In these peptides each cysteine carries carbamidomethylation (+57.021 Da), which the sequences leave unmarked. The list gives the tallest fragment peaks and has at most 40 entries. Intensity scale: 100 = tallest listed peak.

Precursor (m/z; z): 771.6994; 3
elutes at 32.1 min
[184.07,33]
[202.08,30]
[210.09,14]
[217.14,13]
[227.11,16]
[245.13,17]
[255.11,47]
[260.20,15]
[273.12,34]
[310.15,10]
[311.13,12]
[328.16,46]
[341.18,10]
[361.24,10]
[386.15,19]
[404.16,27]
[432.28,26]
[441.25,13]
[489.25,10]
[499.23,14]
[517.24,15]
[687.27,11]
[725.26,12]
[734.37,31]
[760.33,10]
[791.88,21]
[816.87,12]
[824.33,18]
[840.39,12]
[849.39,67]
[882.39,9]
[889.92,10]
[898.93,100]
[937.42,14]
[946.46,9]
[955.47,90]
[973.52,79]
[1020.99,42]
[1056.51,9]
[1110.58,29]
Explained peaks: 260.20 -> y2, 361.24 -> y3, 432.28 -> y4, 973.52 -> y9, 1110.58 -> y10, 734.37 -> y13(2+), 791.88 -> y14(2+), 849.39 -> y15(2+), 898.93 -> y16(2+), 955.47 -> y17(2+), 1020.99 -> y18(2+), 1056.51 -> y19(2+), 202.08 -> b3, 273.12 -> b4, 404.16 -> b5, 517.24 -> b6, 840.39 -> y15-H2O(2+), 889.92 -> y16-H2O(2+), 946.46 -> y17-H2O(2+), 184.07 -> b3-H2O, 255.11 -> b4-H2O, 386.15 -> b5-H2O, 499.23 -> b6-H2O, 245.13 -> a4, 489.25 -> a6
Rank 1: GGSAMLVDDYGHHPTEVDATIK
Posterior probability: 0.99
Modified residues: none | Elemental formula: C99H153N27O35S | Monoisotopic mass: 2312.0743 Da | Share of listed intensity explained: 78% | Bond coverage: 12 of 21 | Source protein: UDP-N-acetylmuramate--L-alanine ligase (murC, Q7N148) | Protein positions: 343-364 | Observed mass: 2312.076 Da

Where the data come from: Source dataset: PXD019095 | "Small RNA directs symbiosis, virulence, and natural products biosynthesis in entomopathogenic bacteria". Source species: Photorhabdus laumondii. Protein cleavage by trypsin. The spectra were recorded on Q Exactive.